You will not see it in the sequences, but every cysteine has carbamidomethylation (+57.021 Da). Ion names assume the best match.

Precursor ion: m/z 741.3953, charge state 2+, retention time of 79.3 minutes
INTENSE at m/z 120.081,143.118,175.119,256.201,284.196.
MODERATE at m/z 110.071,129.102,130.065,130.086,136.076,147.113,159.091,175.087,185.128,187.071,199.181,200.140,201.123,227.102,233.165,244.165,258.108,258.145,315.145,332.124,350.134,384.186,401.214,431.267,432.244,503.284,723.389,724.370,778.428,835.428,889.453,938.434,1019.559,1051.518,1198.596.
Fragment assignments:
* 120.08 = F immonium
* 159.09 = W immonium
* 129.10 = y1-H2O+
* 332.12 = b3-H2O+
* 147.11 = y1+
* 350.13 = b3+
* 130.09 = y1-NH3+
* 778.43 = y6+
* 889.45 = y7-NH3+
* 1019.56 = y8+
Top hit: DSFLLQGFWQLK
How sure: 0.90
Modifications: none; Molecular formula: C72H104N16O18; Monoisotopic mass: 1480.7715 Da; Mass error: +3.1 ppm; Intensity explained: 33%; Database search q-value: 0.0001; Protein match: Transcriptional regulator GadE (gadE, P63206); Protein positions: 8-19; Organism: Escherichia coli

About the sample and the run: Organism(s): Escherichia coli. The protease used was trypsin. Acquired on Q Exactive with HCD.